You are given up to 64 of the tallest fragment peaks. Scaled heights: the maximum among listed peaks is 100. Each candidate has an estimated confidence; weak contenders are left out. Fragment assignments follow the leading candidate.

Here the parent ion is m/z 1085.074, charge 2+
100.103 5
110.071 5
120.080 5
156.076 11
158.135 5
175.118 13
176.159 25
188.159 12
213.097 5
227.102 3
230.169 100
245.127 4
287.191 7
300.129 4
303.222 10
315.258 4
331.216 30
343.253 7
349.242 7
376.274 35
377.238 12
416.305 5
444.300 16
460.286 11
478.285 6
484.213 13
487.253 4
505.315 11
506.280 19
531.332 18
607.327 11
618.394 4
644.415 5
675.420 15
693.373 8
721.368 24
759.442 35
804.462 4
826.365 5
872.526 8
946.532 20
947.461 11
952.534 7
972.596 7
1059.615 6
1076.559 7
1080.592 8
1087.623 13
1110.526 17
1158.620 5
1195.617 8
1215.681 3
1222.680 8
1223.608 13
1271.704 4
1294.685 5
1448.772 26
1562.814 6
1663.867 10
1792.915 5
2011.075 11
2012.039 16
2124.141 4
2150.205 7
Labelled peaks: y1 +R (175.118), y4 +ATL (460.286), y8 (946.532), y9 +I (1059.615), y10 +Y (1222.680), y12 +PE (1448.772), y13 +N (1562.814), y14 +T (1663.867), y15 +E (1792.915), b1 +[+229.1629]-F (377.238), b2 +E (506.280), b3 +T (607.327), b4 +N (721.368), b6 +PE (947.461), b7 +Y (1110.526), b8 +I (1223.608), a1 (349.242), a2 (478.285), a4 (693.373), a8 (1195.617), precursor-NH3++ (1076.559), PFLE internal (487.253), F immonium (120.080), whole tag (230.169)
Possible peptides:
  [+229.1629]-FETNPEYIPFLEATLR (confidence 0.99)
Modified residues: a TMT 6/10/11-plex tag on the N-terminus; Cleavages seen: 9 of 15; Taxon: Nematostella vectensis; Precursor neutral mass: 2168.133 Da

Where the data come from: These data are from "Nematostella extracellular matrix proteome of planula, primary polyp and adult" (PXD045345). Origin (species): Nematostella vectensis. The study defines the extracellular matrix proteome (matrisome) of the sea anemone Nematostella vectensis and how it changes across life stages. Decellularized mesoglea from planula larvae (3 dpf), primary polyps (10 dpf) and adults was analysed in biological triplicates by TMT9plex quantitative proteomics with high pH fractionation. Sample conditions: material: decellularized mesoglea (extracellular matrix). The protein sample was treated with trypsin for digestion. MS instrument: Q Exactive.